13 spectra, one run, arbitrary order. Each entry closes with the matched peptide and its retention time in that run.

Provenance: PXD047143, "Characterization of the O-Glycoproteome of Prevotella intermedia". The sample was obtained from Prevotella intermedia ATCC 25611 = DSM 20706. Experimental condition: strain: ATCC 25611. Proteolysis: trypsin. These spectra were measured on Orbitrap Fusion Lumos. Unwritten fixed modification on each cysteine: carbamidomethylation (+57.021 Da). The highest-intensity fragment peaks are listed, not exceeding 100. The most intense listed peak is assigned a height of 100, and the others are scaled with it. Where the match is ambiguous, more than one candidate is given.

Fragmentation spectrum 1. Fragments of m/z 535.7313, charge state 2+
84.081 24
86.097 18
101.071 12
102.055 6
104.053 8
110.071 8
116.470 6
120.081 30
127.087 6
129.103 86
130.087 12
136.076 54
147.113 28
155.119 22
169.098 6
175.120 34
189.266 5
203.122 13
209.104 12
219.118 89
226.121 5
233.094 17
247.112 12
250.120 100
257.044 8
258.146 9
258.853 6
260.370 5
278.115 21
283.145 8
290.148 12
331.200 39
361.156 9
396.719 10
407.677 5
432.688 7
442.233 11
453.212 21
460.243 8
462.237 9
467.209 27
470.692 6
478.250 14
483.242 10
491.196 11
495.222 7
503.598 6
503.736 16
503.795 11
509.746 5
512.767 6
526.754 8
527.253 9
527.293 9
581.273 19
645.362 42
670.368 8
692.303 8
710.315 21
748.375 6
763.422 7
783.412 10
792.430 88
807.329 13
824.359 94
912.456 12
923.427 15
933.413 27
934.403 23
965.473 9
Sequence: M(+15.99)VNEQYDR
Match probability: 99%
Could also be: n/a
Ion assignments: y6 = 824.359, a2 = 219.118, Imm-Y = 136.076, y1 = 175.120, y3 = 453.212, y5 = 710.315, y4 = 581.273, p-64^2+ = 503.736, y7 = 923.427, y6-17 = 807.329, y2 = 290.148, b2 = 247.112, Imm-Q = 101.071, b3 = 361.156, y5-18 = 692.303, Imm-M = 104.053, Imm-E = 102.055
Likely also present: NYFGKEPSK [z=2] - y1 = 147.113, b2 = 278.115, y3 = 331.200, y4 = 460.243, y6 = 645.362, y7 = 792.430
Retention time: 22.0 min

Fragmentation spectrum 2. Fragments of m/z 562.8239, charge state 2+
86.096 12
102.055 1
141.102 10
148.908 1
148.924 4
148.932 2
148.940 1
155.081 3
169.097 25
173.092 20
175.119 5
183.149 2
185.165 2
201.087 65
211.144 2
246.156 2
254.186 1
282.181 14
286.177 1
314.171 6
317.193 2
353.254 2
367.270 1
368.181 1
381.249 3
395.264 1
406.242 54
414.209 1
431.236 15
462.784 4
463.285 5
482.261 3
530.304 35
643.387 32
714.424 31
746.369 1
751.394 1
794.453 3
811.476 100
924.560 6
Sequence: AELPAIVNAAR
Match probability: 99%
Could also be: n/a
Ion assignments: y8 = 811.476, b2 = 201.087, y8^2+ = 406.242, y5 = 530.304, y6 = 643.387, y7 = 714.424, internal PA = 169.097, a2 = 173.092, y4 = 431.236, internal LPA = 282.181, Imm-L/I = 86.096, internal PA-28 = 141.102, b3 = 314.171, y9 = 924.560, y9^2+ isotope = 463.285, y1 = 175.119, y9^2+ = 462.784, b5 = 482.261, internal PAIV = 381.249, y8-17 = 794.453, y3 = 317.193, internal LP = 211.144, internal LP-28 = 183.149, y2 = 246.156, y4-17 = 414.209, Imm-E = 102.055, a3 = 286.177, internal LPAI = 395.264
Retention time: 37.5 min

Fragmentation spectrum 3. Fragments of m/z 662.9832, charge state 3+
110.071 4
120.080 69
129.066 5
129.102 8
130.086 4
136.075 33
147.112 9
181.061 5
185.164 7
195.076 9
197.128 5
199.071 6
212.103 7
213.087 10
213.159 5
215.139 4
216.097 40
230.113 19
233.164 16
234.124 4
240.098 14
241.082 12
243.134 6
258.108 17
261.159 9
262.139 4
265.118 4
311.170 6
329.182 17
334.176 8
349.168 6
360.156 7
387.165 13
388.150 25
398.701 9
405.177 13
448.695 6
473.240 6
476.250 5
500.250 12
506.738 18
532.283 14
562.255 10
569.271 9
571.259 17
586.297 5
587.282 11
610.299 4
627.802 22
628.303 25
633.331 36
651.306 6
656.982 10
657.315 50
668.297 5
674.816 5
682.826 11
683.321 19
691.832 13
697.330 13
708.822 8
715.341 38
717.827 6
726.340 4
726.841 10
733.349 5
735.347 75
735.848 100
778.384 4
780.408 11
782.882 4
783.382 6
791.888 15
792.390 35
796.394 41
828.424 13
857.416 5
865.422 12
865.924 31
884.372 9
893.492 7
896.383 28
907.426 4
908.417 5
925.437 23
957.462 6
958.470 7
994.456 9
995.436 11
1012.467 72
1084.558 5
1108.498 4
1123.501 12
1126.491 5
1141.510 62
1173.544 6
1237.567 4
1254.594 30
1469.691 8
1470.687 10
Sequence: QEFLSQIESEYTNRDK
Match probability: 99%
Could also be: n/a
Ion assignments: y12^2+ isotope = 735.848, y12^2+ = 735.347, y8 = 1012.467, Imm-F = 120.080, y9 = 1141.510, y6 = 796.394, internal SQ = 216.097, b6-18 = 715.341, y5 = 633.331, Imm-Y = 136.075, y10 = 1254.594, b3-17 = 388.150, y10^2+ isotope = 628.303, y7 = 925.437, y10^2+ = 627.802, a2 = 230.113, y11-17^2+ = 683.321, y8^2+ = 506.738, b2 = 258.108, internal LSQ = 329.182, y9^2+ = 571.259, internal FL-28 = 233.164, y13^2+ = 791.888, b2-18 = 240.098, y4 = 532.283, b3 = 405.177, b7-18 = 828.424, y11^2+ = 691.832, b3-18 = 387.165, b2-17 = 241.082, y9-18 = 1123.501, y14^2+ = 865.422, b4-18 = 500.250, y11-18^2+ = 682.826, y8-17 = 995.436, b5-18 = 587.282, y9-18^2+ = 562.255, p-18^3+ = 656.982, y12 isotope = 1470.687, y1 = 147.112, y8-18 = 994.456, y6^2+ = 398.701, internal FL = 261.159, y1-18 = 129.102, y12 = 1469.691, b8-18 isotope = 958.470, b8-18 = 957.462, internal IE = 243.134, y13-17^2+ = 783.382, b10-18 = 1173.544, internal LSQ-18 = 311.170, b6 = 733.349, y7-17 = 908.417, internal FLSQ = 476.250, y10-17 = 1237.567, y2 = 262.139, y7-18 = 907.426, internal IE-28 = 215.139, y1-17 = 130.086, y13-18^2+ = 782.882, y6-18 = 778.384, internal YT = 265.118, y12-18^2+ = 726.340
Retention time: 39.9 min

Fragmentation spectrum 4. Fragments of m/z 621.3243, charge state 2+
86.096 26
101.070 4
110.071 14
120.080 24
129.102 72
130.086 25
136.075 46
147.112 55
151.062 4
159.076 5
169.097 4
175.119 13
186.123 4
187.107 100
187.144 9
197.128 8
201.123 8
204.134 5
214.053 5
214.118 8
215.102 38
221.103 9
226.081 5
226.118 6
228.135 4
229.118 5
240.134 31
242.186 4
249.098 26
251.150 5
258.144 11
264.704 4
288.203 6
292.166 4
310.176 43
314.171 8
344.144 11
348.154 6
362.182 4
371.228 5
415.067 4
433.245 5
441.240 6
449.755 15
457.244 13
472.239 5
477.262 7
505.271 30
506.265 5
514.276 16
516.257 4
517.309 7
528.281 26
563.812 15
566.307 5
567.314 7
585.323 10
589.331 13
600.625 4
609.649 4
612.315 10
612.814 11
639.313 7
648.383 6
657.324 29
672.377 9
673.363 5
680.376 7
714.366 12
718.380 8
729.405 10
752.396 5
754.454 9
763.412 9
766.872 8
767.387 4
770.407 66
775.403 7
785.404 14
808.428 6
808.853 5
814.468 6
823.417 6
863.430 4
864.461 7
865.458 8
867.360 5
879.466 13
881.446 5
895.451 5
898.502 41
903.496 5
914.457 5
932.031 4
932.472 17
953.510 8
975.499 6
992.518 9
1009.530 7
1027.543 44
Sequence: DVEKLEAFYK
Match probability: 99%
Could also be: n/a
Ion assignments: a2 = 187.107, y1-18 = 129.102, y6 = 770.407, y1 = 147.112, Imm-Y = 136.075, y8 = 1027.543, y2 = 310.176, y7 = 898.502, b2 = 215.102, internal EK-18 = 240.134, y8-18^2+ = 505.271, y5 = 657.324, y4 = 528.281, Imm-L/I = 86.096, y1-17 = 130.086, Imm-F = 120.080, b8 = 932.472, y8^2+ = 514.276, y7^2+ = 449.755, y9^2+ = 563.812, b7 = 785.404, y3 = 457.244, b6 = 714.366, b3 = 344.144, internal EK = 258.144, p-17^2+ = 612.814, p-18^2+ = 612.315, b5 = 585.323, internal LEA = 314.171, internal VE-28 = 201.123, y8-18 = 1009.530, y5-18 = 639.313, b5-18 = 567.314, internal EAF = 348.154, y7-17^2+ = 441.240, internal EKL = 371.228, internal VE = 229.118, y6-18 = 752.396, b8-18 = 914.457, b4 = 472.239, y2-18 = 292.166, internal KL = 242.186, b7-18 = 767.387
Retention time: 35.3 min

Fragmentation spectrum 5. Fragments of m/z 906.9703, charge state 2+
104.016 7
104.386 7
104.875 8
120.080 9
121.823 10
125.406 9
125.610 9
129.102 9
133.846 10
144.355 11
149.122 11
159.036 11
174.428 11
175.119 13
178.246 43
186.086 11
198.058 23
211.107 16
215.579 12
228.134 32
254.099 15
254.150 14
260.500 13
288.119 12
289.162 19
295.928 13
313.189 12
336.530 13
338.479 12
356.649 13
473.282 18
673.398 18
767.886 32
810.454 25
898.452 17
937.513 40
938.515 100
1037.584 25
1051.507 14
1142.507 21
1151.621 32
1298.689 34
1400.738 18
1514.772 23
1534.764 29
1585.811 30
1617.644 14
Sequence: VQADTFNVGAHSILANR
Match probability: 99%
Could also be: n/a
Ion assignments: y9 = 938.515, y12 = 1298.689, y11 = 1151.621, b2 = 228.134, y15 = 1585.811, y7 = 810.454, y10 = 1037.584, y14 = 1514.772, y2 = 289.162, y6 = 673.398, y4 = 473.282, p-17^2+ = 898.452, b2-17 = 211.107, y1 = 175.119, internal ADT = 288.119, internal AN = 186.086, Imm-F = 120.080
Retention time: 36.4 min

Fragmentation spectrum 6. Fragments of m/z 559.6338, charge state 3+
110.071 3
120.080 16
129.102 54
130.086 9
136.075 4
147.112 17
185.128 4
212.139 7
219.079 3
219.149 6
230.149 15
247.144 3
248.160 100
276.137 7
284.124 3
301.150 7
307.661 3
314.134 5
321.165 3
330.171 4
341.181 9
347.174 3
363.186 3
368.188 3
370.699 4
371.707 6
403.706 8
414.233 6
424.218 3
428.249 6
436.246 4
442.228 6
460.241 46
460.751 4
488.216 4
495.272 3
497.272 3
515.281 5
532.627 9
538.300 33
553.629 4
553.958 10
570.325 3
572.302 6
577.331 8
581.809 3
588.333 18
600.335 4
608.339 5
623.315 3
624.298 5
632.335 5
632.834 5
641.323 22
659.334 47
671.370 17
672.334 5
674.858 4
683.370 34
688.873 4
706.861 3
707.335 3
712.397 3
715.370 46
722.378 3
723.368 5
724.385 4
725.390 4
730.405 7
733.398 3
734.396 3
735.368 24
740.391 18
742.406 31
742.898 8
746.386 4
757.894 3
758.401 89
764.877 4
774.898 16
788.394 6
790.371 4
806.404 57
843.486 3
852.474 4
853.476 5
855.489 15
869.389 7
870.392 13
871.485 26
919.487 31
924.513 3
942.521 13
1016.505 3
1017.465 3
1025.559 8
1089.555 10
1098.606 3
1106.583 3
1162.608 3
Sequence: KGDLTGSVLAM(+15.99)KPDTK
Match probability: 99%
Could also be: n/a
Ion assignments: y2 = 248.160, b8 = 758.401, y7 = 806.404, y1-18 = 129.102, b7 = 659.334, b14^2+ = 715.370, y4 = 460.241, p-64^3+ = 538.300, y8 = 919.487, y7-64 = 742.406, b9 = 871.485, y6 = 735.368, b7-18 = 641.323, y5 = 588.333, b8-18 = 740.391, y6-64 = 671.370, y1 = 147.112, y15^2+ = 774.898, y8-64 = 855.489, y2-18 = 230.149, b10 = 942.521, p-17^3+ = 553.958, b11 = 1089.555, internal KPD = 341.181, y1-17 = 130.086, y7^2+ = 403.706, b11-64 = 1025.559, y15-64^2+ = 742.898, a8 = 730.405, internal M(+15.99)K = 276.137, b3 = 301.150, b6 = 572.302, y4-18 = 442.228, y7-64^2+ = 371.707, b4 = 414.233, y7-18 = 788.394, y12^2+ isotope = 632.834, y12^2+ = 632.335, internal PDT = 314.134, b5 = 515.281, b9-18 = 853.476, internal M(+15.99)KPD = 488.216, b7^2+ = 330.171, b8-18^2+ = 370.699, y13^2+ = 688.873, p-18^3+ = 553.629, b9^2+ = 436.246, y14^2+ = 746.386, y12-64^2+ = 600.335, internal LA = 185.128, b5-18 = 497.272, internal AM(+15.99) = 219.079, y11 = 1162.608, b3-17 = 284.124, y11^2+ = 581.809, b10-18 = 924.513, b14-17^2+ = 706.861, y6^2+ = 368.188, internal AM(+15.99)K = 347.174, y11-64 = 1098.606, b7-18^2+ = 321.165, y5-18 = 570.325, y3 = 363.186, a9 = 843.486
Retention time: 30.4 min

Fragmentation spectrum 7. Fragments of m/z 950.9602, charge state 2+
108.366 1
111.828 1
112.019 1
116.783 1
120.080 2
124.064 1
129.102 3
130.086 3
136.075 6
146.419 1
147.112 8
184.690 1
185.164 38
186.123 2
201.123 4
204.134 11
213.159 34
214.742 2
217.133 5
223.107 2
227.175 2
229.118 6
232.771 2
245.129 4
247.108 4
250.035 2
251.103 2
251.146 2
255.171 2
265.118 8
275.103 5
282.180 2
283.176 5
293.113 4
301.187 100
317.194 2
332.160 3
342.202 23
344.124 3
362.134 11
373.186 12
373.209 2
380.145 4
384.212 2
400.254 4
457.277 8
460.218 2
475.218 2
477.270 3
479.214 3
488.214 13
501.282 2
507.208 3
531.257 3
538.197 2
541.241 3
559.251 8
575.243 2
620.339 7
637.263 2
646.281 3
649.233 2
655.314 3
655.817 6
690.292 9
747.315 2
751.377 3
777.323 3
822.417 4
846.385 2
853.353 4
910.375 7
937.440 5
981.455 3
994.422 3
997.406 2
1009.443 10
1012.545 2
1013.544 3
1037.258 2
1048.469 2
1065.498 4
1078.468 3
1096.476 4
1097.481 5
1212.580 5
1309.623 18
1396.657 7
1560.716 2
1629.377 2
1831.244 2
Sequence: LVEYSPFQDAMYGVPGK
Match probability: 99%
Could also be: n/a
Ion assignments: y3 = 301.187, a2 = 185.164, b2 = 213.159, b3 = 342.202, y12 = 1309.623, internal PFQD = 488.214, internal PFQ = 373.186, internal EYS-18 = 362.134, y2 = 204.134, internal PFQDAM = 690.292, y1 = 147.112, y5 = 457.277, internal EY-28 = 265.118, internal PFQDA = 559.251, y13 = 1396.657, y6 = 620.339, internal VE = 229.118, Imm-Y = 136.075, internal PF-28 = 217.133, y9 = 937.440, internal EY-18 = 275.103, y11 = 1212.580, y3-18 = 283.176, y10 = 1065.498, y8 = 822.417, y4 = 400.254, internal VE-28 = 201.123, internal EY = 293.113, internal PF = 245.129, internal EYS = 380.145, y7 = 751.377, y12^2+ = 655.314, y1-17 = 130.086, internal VEYS = 479.214, y1-18 = 129.102, internal SPF = 332.160, internal YS-28 = 223.107, y9-18^2+ = 460.218, y2-18 = 186.123, y10-17 = 1048.469, internal YS = 251.103, Imm-F = 120.080
Retention time: 47.4 min

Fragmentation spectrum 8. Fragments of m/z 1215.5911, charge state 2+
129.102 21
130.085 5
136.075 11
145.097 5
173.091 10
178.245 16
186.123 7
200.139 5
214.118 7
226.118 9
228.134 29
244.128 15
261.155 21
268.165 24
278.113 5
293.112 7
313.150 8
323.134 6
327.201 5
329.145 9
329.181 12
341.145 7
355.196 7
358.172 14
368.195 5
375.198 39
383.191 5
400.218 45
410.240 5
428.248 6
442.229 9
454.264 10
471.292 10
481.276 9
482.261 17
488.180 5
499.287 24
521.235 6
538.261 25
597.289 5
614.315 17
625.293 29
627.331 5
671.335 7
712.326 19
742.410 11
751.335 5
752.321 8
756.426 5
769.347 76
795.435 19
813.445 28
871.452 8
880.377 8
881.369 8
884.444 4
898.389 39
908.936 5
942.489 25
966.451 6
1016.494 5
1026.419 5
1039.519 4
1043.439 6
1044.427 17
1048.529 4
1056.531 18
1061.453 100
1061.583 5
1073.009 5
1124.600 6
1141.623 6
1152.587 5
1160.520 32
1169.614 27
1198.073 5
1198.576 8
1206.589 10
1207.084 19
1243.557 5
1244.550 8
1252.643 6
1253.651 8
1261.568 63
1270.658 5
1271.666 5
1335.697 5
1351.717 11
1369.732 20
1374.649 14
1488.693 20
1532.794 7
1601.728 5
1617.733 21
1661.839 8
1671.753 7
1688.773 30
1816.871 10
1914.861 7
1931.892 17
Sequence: ATLNVDKAENITVYEGSSYNNK
Match probability: 99%
Could also be: n/a
Ion assignments: y9 = 1061.453, y7 = 769.347, y11 = 1261.568, b4 = 400.218, y3 = 375.198, y8 = 898.389, y10 = 1160.520, y15 = 1688.773, internal LN = 228.134, y5 = 625.293, b8 = 813.445, b11 = 1169.614, y4 = 538.261, b9 = 942.489, b3-18 = 268.165, b5 = 499.287, y14 = 1617.733, y1-18 = 129.102, y2 = 261.155, y13 = 1488.693, b13 = 1369.732, y6 = 712.326, b8-18 = 795.435, p-17^2+ = 1207.084, b10 = 1056.531, y9-17 = 1044.427, b6 = 614.315, b5-17 = 482.261, y17 = 1931.892, y2-17 = 244.128, y12 = 1374.649, y3-17 = 358.172, internal TLN = 329.181, b13-18 = 1351.717, Imm-Y = 136.075, b7 = 742.410, a5 = 471.292, y16 = 1816.871, b2 = 173.091, p-18^2+ = 1206.589, internal NVD = 329.145, b5-18 = 481.276, internal LNVD = 442.229, y11-17 = 1244.550, y8-18 = 880.377, y7-17 = 752.321, b15 = 1661.839, b12-18 isotope = 1253.651, y8-17 = 881.369, internal NV = 214.118, y15-17 = 1671.753, internal YE = 293.112, b14 = 1532.794, y17-17 = 1914.861, internal NV-28 = 186.123, internal TLNV = 428.248, y4-17 = 521.235, y17^2+ = 966.451, a11 = 1141.623, b12-18 = 1252.643, y9-18 = 1043.439, b11-17 = 1152.587, internal YN = 278.113, y16^2+ = 908.936, b12 isotope = 1271.666, b12 = 1270.658, y11-18 = 1243.557, internal LNV = 327.201, y19^2+ = 1073.009, y7-18 = 751.335, b4-17 = 383.191, internal KA = 200.139, a2 = 145.097, b6-17 = 597.289, y1-17 = 130.085
Retention time: 35.2 min

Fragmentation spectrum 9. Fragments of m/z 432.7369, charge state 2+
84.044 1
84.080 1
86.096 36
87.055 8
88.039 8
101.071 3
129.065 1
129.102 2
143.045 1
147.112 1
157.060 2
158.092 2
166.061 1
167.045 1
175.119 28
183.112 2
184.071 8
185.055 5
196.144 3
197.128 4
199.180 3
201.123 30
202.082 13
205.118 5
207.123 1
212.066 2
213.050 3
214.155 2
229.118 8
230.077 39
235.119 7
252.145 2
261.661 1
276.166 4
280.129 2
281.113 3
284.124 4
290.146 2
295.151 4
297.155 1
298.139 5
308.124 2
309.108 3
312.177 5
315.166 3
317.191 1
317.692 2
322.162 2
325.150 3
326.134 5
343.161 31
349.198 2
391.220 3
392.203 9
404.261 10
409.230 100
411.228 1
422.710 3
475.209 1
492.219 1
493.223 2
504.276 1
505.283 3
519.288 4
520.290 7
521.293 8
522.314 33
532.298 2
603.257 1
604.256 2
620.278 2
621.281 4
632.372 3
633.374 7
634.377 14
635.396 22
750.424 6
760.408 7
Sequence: NDLLPHR
Match probability: 99%
Could also be: n/a
Ion assignments: y3 = 409.230, b2 = 230.077, Imm-L/I = 86.096, y4 = 522.314, b3 = 343.161, internal DL-28 = 201.123, y1 = 175.119, y5 = 635.396, a2 = 202.082, y3-17 = 392.203, internal DL = 229.118, Imm-D = 88.039, a1 = 87.055, internal PH = 235.119, y6 = 750.424, y2 = 312.177, b3-17 = 326.134, y2-17 = 295.151, y3-18 = 391.220, y4-17 = 505.283, a3 = 315.166, b3-18 = 325.150, b2-17 = 213.050, y1-17 = 158.092, b2-18 = 212.066, y4^2+ = 261.661, internal PH-28 = 207.123
Retention time: 24.2 min

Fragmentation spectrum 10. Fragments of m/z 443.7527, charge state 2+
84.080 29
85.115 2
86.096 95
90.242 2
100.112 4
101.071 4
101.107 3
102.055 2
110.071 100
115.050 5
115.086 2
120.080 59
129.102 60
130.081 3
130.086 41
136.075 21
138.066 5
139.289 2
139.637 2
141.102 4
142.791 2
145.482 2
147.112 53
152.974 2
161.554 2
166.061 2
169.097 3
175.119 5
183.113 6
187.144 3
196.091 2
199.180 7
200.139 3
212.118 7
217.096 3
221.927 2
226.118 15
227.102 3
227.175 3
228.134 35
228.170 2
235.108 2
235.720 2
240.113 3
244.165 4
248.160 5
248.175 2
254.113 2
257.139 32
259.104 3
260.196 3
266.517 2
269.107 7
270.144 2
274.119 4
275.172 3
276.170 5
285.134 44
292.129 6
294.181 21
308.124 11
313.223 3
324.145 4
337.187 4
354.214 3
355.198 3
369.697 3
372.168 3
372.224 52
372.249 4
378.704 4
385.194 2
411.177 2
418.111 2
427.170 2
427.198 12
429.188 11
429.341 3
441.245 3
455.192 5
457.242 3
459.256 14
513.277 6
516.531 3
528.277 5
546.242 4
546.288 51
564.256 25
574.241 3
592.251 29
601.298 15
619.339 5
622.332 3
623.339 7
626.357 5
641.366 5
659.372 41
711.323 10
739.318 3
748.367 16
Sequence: GGLLSSPQK
Match probability: 99%
Could also be: n/a
Ion assignments: Imm-L/I = 86.096, y1-18 = 129.102, y1 = 147.112, y3 = 372.224, y5 = 546.288, y1-17 = 130.086, y6 = 659.372, b3 = 228.134, Imm-K-17 = 84.080, y4 = 459.256, b2 = 115.050, y5-18 = 528.277, y6-18 = 641.366, Imm-Q = 101.071, Imm-K = 101.107, y4-18 = 441.245, y3-18 = 354.214, a3 = 200.139, y2 = 275.172, y3-17 = 355.198
Likely also present: HFSGYFK [z=2] - b2 = 285.134, y2 = 294.181, b3 = 372.168, b4 = 429.188, y3 = 457.242, b5 = 592.251, y5 = 601.298, b6 = 739.318, y6 = 748.367
Retention time: 25.6 min

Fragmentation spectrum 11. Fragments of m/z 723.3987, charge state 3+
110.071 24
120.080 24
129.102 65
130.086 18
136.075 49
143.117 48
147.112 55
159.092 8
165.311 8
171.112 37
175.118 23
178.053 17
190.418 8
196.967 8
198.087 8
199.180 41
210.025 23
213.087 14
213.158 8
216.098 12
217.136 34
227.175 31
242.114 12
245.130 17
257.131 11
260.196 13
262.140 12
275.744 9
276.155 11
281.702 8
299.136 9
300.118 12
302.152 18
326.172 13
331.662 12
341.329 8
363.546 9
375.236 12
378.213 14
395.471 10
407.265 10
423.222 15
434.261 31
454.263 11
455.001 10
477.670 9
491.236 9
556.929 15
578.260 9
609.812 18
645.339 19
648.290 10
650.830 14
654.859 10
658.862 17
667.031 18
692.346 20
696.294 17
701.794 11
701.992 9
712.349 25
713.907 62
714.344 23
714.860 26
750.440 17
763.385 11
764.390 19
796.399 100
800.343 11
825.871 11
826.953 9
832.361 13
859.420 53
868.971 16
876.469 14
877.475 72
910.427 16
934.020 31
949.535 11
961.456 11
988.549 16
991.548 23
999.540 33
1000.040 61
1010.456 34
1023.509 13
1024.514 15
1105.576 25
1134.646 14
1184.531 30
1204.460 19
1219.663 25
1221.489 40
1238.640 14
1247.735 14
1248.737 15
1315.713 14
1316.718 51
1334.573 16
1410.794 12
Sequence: AVMLTNQYLGKAVKEDFLK
Match probability: 99%
Could also be: n/a
Ion assignments: y15^2+ = 877.475, y1-18 = 129.102, y17^2+ isotope = 1000.040, y1 = 147.112, Imm-Y = 136.075, a2 = 143.117, b2 = 171.112, y17^2+ = 999.540, y16^2+ = 934.020, Imm-F = 120.080, b3 = 302.152, y1-17 = 130.086, y15-17^2+ = 868.971, y11 isotope = 1248.737, y11 = 1247.735, y10 = 1134.646, y2 = 260.196, y5^2+ = 326.172, y12 = 1410.794, y8 = 949.535, y3 = 407.265, y14^2+ = 826.953
Retention time: 41.0 min

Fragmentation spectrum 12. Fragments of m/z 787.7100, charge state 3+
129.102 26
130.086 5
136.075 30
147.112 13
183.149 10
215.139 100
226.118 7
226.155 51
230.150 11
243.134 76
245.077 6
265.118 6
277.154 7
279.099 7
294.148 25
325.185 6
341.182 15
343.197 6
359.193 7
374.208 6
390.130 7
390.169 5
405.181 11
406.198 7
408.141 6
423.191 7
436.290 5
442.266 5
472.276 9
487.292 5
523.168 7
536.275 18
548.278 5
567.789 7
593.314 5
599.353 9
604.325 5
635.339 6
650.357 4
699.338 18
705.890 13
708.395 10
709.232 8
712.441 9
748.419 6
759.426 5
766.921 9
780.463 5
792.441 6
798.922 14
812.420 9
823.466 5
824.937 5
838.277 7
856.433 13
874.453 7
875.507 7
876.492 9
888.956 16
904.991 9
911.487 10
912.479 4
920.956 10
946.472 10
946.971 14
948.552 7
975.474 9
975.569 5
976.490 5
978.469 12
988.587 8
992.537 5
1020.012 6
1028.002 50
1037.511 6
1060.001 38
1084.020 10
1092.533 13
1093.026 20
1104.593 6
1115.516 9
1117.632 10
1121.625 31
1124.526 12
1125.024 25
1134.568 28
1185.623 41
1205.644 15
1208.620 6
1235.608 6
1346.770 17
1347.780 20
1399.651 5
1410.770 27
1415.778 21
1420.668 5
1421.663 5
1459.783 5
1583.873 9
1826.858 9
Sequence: IEYDEDGEPKPIYLYLEM(+15.99)K
Match probability: 99%
Could also be: n/a
Ion assignments: a2 = 215.139, b2 = 243.134, internal PK = 226.155, y17-64^2+ = 1028.002, y9 = 1185.623, y17^2+ = 1060.001, y9-64 = 1121.625, Imm-Y = 136.075, y11 = 1410.770, y1-18 = 129.102, y18^2+ isotope = 1125.024, y2 = 294.148, y11-64 isotope = 1347.780, y4 = 536.275, y5 = 699.338, y11-64 = 1346.770, y15-64^2+ = 888.956, y13^2+ = 798.922, y16-64^2+ isotope = 946.971, y1 = 147.112, y14^2+ = 856.433, y11^2+ = 705.890, y18^2+ = 1124.526, y16^2+ = 978.469, y3-18 = 405.181, y2-64 = 230.150, y15^2+ = 920.956, y7-64 = 911.487, y16-64^2+ = 946.472, internal PKPIYL = 712.441, y4-64 = 472.276, y6 = 812.420, y18-18^2+ = 1115.516, internal PKPIY = 599.353, y13-64^2+ = 766.921, internal IY = 277.154, internal EYD-18 = 390.130, internal YD = 279.099, y3 = 423.191, b3 = 406.198, internal YDED = 523.168, y3-64 = 359.193, internal PIY = 374.208, y6-64 = 748.419, internal DE = 245.077, y5-64 = 635.339, internal EYD = 408.141, y1-17 = 130.086, y9^2+ = 593.314, internal LEM(+15.99) = 390.169, internal PIYL = 487.292, internal PKPI = 436.290, internal PIYLY = 650.357
Likely also present: QGDKDKPLELTPYDVVDDIAK [z=3] - y7 = 759.426, y8 = 874.453, y9 = 1037.511, y10 = 1134.568, y11 = 1235.608
Retention time: 44.9 min

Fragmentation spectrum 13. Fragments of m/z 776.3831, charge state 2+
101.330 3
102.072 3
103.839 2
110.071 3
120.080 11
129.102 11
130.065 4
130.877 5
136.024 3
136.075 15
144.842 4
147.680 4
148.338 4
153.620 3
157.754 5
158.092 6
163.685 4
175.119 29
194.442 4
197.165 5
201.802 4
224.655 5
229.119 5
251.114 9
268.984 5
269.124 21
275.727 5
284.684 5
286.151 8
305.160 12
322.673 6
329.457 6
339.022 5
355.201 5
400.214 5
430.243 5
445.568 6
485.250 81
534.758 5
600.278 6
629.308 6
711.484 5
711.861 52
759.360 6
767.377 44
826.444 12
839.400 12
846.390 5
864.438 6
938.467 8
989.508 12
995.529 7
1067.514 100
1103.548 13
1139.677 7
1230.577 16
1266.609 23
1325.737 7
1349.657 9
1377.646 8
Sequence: ERYNYILDYFR
Match probability: 99%
Could also be: n/a
Ion assignments: b8 = 1067.514, y3 = 485.250, y10^2+ = 711.861, p-18^2+ = 767.377, y1 = 175.119, y9 = 1266.609, b2-17 = 269.124, b9 = 1230.577, Imm-Y = 136.075, y8 = 1103.548, y2-17 = 305.160, y6 = 826.444, b6 = 839.400, y7 = 989.508, Imm-F = 120.080, a10 = 1349.657, b10 = 1377.646, b2 = 286.151, y4 = 600.278, y1-17 = 158.092, internal LD = 229.119
Retention time: 44.8 min